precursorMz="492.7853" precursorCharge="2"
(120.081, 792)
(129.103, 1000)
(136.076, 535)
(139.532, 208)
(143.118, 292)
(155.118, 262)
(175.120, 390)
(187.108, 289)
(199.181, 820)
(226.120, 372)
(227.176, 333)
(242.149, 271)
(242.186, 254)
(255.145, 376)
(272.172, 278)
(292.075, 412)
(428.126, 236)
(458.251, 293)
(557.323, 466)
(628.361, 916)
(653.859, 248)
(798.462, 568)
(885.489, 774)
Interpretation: VSGLAVWPR
Confidence in the match: high, 99%
Next best: n/a
Chemical formula: C46H73N13O11 | Precursor error: +0.8 ppm | Bond coverage: 7 of 8 | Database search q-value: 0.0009
Identified fragments: 628.361 y5; 885.489 y8; 798.462 y7; 557.323 y4; 175.120 y1; 255.145 y2-17; 226.120 b3-18; 458.251 y3; 187.108 b2; 272.172 y2; 242.149 GLA internal

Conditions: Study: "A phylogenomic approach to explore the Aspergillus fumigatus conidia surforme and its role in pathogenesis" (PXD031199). Experimental condition: material: conidial surface peptides (trypsin shaving); medium: potato dextrose agar. Proteins were subjected to digestion with trypsin. Acquisition instrument: Q Exactive HF.